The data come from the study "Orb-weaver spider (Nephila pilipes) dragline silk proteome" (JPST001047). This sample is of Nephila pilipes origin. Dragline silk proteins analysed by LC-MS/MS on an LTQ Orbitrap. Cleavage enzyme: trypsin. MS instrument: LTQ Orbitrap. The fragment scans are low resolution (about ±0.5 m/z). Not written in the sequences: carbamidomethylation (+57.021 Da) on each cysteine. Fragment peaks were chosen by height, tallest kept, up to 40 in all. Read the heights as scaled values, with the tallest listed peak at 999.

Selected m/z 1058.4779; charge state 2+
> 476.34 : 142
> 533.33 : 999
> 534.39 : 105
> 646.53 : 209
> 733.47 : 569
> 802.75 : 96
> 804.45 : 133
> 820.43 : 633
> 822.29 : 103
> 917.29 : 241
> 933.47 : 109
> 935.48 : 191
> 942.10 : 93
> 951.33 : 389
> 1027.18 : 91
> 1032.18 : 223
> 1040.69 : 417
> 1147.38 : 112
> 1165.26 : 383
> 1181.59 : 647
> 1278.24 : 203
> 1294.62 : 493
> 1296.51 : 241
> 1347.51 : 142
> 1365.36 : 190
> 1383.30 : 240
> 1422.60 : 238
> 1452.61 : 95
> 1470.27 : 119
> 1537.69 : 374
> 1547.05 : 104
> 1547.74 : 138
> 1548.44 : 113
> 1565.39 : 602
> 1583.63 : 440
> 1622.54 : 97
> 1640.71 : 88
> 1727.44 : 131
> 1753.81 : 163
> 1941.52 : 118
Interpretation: SGAFSEDQLDDMSSIGSTLR (confident)
Molecular formula: C86H138N24O36S; Cleavages seen: 11 of 19; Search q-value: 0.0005; From protein: Major ampullate spidroin 1D variant 1 (MaSp1D1, A0A8X6QZ34); Location: 49-68; Species: Nephila pilipes; Peptide ends: one end was not made by the enzyme; Order taken from the database: S1-F4, S5-E6, S17-R20
Annotated peaks:
- y4, 476.34
- y5, 533.33
- y5 isotope, 534.39
- y6, 646.53
- y7, 733.47
- b8-H2O, 804.45
- y8, 820.43
- b8, 822.29
- b9-H2O, 917.29
- y9-H2O, 933.47
- b9, 935.48
- y17-H2O 2+, 942.10
- y9, 951.33
- b11-H2O, 1147.38
- b11, 1165.26
- y11, 1181.59
- y12, 1294.62
- b12, 1296.51
- b13-H2O, 1365.36
- b13, 1383.30
- y13, 1422.60
- b14-H2O, 1452.61
- y14, 1537.69
- b15, 1583.63
- b16-H2O, 1622.54
- b16, 1640.71
- y16, 1753.81